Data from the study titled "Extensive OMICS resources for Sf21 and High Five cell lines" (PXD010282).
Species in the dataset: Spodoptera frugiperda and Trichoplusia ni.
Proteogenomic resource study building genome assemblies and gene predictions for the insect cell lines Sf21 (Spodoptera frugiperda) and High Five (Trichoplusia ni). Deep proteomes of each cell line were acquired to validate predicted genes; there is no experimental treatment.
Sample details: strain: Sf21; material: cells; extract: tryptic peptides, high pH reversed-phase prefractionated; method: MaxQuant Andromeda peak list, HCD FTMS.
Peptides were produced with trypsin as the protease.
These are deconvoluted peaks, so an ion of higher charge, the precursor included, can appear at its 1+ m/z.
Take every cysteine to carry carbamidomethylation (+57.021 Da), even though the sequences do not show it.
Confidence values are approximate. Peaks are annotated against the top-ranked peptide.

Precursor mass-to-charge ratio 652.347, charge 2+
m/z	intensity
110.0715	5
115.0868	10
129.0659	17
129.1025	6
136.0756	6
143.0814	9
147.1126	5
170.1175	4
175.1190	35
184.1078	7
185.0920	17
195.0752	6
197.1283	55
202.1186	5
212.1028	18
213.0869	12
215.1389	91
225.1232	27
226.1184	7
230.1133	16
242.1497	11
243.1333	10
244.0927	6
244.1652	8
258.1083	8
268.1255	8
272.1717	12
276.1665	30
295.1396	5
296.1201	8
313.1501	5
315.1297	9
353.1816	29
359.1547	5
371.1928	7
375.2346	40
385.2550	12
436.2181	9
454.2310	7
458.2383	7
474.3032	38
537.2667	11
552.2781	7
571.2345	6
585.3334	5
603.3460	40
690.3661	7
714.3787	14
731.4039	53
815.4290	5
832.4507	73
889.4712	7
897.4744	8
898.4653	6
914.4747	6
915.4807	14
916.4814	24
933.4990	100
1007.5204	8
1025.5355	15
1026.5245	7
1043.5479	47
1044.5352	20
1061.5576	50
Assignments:
* 175.1190 = y1 +R
* 276.1665 = y2 +T
* 375.2346 = y3 +V
* 474.3032 = y4 +V
* 603.3460 = y5 +E
* 731.4039 = y6 +Q
* 832.4507 = y7 +T
* 933.4990 = y8 +T
* 1061.5576 = y9 +Q
* 243.1333 = b2 +EI
* 371.1928 = b3 +Q
* 585.3334 = y5-H2O
* 714.3787 = y6-NH3
* 815.4290 = y7-NH3
* 915.4807 = y8-H2O
* 916.4814 = y8-NH3
* 1043.5479 = y9-H2O
* 1044.5352 = y9-NH3
* 225.1232 = b2-H2O
* 353.1816 = b3-H2O
* 454.2310 = b4-H2O
* 215.1389 = a2
* 202.1186 = internal QT-CO
* 212.1028 = internal QT-H2O
* 230.1133 = internal QT
* 242.1497 = internal IQ
* 258.1083 = internal QE
* 359.1547 = internal TQE
Ranked matches:
- EIQTTQEVVTR [0.99]
PTMs: none
Theoretical neutral mass: 1302.6779 Da
Intensity explained: 71%
Bonds covered: 9 of 10
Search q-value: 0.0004
Measured neutral mass: 1302.679 Da
Order not fixed by the main ion series: E1-I2